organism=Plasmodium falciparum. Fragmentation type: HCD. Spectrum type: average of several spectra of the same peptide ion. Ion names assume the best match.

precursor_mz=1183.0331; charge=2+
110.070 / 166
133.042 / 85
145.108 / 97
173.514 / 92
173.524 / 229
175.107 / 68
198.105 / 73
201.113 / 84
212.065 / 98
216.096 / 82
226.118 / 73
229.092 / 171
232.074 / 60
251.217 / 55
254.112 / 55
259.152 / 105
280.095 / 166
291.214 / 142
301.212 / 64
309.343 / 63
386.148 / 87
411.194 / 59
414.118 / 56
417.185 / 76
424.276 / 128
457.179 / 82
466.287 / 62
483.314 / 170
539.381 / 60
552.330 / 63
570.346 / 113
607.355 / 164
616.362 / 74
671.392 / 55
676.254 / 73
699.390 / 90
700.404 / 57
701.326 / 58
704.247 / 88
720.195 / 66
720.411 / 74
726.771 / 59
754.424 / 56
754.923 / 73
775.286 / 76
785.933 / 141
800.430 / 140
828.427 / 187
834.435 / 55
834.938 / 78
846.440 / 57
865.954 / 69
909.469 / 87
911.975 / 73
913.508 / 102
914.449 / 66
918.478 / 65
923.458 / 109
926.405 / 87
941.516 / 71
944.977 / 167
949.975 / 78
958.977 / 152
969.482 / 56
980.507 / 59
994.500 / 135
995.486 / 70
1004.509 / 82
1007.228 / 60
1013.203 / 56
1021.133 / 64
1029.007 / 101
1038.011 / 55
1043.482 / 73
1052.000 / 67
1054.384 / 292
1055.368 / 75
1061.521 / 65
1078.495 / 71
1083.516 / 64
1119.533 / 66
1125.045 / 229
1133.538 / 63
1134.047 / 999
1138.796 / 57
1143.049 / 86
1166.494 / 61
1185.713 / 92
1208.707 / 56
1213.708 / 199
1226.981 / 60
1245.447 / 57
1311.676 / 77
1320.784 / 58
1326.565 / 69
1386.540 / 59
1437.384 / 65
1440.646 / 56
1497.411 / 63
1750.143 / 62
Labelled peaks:
y(2) 280.095
y(11) 1326.565
b(1) 301.212
b(6) 926.405
b(8) 1311.676
b(16)^2 1043.482
b(3)-H3PO4 483.314
b(4)-H3PO4 570.346
b(5)-H3PO4 699.390
b(6)-H3PO4 828.427
b(7)-H3PO4 941.516
b(8)-H3PO4 1213.708
b(14)-H3PO4^2 923.458
b(15)-H3PO4^2 958.977
b(16)-H3PO4^2 994.500
precursor-H3PO4^2 1134.047
internal-PAG 226.118
internal-PAGC[Carbamidomethyl] 386.148
imm C(cam) 133.042
whole tag 145.108
b(5)-H3PO4 isotope 700.404
Leading candidate: [iTRAQ4plex]-RLS[Phospho]SEEIK[iTRAQ4plex]PAGC[Carbamidomethyl]C[Carbamidomethyl]SAAC[Carbamidomethyl]T
Confidence in the match: 60%
Other contenders: [iTRAQ4plex]-RLSS[Phospho]EEIK[iTRAQ4plex]PAGC[Carbamidomethyl]C[Carbamidomethyl]SAAC[Carbamidomethyl]T [40%]
The peaks do not settle the modification site.